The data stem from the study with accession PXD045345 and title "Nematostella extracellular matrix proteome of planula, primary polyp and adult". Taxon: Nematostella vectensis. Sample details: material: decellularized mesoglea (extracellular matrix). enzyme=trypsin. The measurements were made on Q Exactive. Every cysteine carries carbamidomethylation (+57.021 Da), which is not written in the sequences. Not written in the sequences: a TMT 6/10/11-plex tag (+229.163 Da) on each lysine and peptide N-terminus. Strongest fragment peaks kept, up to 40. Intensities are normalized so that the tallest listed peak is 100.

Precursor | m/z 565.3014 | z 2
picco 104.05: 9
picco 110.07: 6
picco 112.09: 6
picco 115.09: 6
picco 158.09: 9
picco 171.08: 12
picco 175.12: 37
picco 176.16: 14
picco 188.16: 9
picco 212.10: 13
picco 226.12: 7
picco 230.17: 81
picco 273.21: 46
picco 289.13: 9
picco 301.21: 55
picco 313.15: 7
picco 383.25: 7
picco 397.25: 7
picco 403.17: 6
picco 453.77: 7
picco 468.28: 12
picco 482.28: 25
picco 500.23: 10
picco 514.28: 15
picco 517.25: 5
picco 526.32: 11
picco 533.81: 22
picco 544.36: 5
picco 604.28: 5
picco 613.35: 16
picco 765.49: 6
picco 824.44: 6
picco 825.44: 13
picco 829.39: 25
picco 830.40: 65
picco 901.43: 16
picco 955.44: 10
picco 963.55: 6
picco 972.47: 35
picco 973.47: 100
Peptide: APQSPNMR [0.99]
Modifications: only the fixed ones | Theoretical neutral mass: 1128.5913 Da | Error: -2.7 ppm | Intensity explained: 45% | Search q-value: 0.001 | Taxon: Nematostella vectensis | Precursor neutral mass: 1128.588 Da
Fragment matches: [(175.12, "y1+"), (517.25, "y4+"), (604.28, "y5+"), (829.39, "y7+"), (301.21, "b1+"), (526.32, "b3+"), (613.35, "b4+"), (824.44, "b6+"), (158.09, "y1-NH3+"), (289.13, "y2-NH3+"), (403.17, "y3-NH3+"), (500.23, "y4-NH3+"), (273.21, "a1+"), (313.15, "internal PQS"), (104.05, "immonium M"), (112.09, "immonium R-NH3"), (230.17, "tag ion")]